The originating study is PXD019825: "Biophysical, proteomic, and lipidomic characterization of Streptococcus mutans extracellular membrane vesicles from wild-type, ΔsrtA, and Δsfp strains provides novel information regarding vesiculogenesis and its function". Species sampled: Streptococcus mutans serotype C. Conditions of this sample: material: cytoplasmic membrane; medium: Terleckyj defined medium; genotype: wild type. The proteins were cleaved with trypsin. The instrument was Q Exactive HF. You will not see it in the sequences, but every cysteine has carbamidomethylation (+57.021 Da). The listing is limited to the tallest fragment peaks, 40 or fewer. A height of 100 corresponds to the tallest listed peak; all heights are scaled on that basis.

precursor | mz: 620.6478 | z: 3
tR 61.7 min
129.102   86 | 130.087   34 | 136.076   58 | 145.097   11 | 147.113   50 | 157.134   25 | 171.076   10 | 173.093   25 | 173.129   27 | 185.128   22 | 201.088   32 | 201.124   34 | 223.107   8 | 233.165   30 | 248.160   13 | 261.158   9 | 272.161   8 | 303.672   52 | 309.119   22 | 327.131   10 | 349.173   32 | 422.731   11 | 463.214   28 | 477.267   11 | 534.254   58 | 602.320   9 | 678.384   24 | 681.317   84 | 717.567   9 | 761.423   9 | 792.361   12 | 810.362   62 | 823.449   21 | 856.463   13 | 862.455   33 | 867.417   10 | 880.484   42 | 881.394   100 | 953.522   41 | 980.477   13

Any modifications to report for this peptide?
No modifications to list.

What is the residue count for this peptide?
Length: 17 residues.

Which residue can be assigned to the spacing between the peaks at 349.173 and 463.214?
The spacing of 114.041 matches asparagine (N), whose residue mass is 114.043.

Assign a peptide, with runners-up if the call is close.
ISSKYVTTVAEFANSDK
Posterior probability: 90%

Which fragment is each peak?
129.102 [y(1)-H2O], 130.087 [y(1)-NH3], 136.076 [imm. Y], 147.113 [y(1)], 173.093 [internal-AE-CO], 173.129 [a(2)], 201.088 [internal-AE], 201.124 [b(2)], 223.107 [y(4)-H2O 2+], 272.161 [internal-TVA], 349.173 [y(3)], 463.214 [y(4)], 534.254 [y(5)], 678.384 [b(6)], 681.317 [y(6)], 761.423 [b(7)-H2O], 792.361 [y(7)-H2O], 810.362 [y(7)], 862.455 [b(8)-H2O], 880.484 [b(8)], 881.394 [y(8)], 980.477 [y(9)]